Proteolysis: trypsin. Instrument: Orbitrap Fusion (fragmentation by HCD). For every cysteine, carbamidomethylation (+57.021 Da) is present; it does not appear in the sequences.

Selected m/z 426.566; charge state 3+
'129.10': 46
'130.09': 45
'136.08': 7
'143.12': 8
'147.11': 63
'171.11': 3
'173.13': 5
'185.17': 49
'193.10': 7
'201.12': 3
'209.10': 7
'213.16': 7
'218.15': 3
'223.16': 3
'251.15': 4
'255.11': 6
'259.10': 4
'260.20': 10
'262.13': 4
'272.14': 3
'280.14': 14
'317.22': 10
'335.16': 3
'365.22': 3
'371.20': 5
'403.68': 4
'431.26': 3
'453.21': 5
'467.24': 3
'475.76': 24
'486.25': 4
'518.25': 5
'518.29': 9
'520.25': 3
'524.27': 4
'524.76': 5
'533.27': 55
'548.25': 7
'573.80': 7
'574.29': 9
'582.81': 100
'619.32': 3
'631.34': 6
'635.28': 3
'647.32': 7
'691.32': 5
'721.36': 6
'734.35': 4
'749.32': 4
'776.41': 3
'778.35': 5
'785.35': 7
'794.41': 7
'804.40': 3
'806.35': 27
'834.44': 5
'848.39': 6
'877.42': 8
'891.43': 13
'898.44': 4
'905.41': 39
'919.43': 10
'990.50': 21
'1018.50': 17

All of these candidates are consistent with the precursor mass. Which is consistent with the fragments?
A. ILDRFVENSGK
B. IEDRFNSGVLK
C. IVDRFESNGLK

The answer is IVDRFESNGLK, option C.

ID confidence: 0.99
Fragment assignments:
y10++: 582.81
y1: 147.11
y9++: 533.27
a2: 185.17
y1-H2O: 129.10
y1-NH3: 130.09
y8++: 475.76
a9: 990.50
b9: 1018.50
y2: 260.20
y3: 317.22
y5: 518.29
y10-NH3++: 574.29
internal-GL-CO: 143.12
b2: 213.16
y10-H2O++: 573.80
internal-DRFE: 548.25
y7: 794.41
y9-NH3++: 524.76
internal-VDR: 371.20
y9-H2O++: 524.27
internal-SNG: 259.10
y8-NH3++: 467.24
internal-DR: 272.14
internal-RFES: 520.25
y4: 431.26
internal-GL: 171.11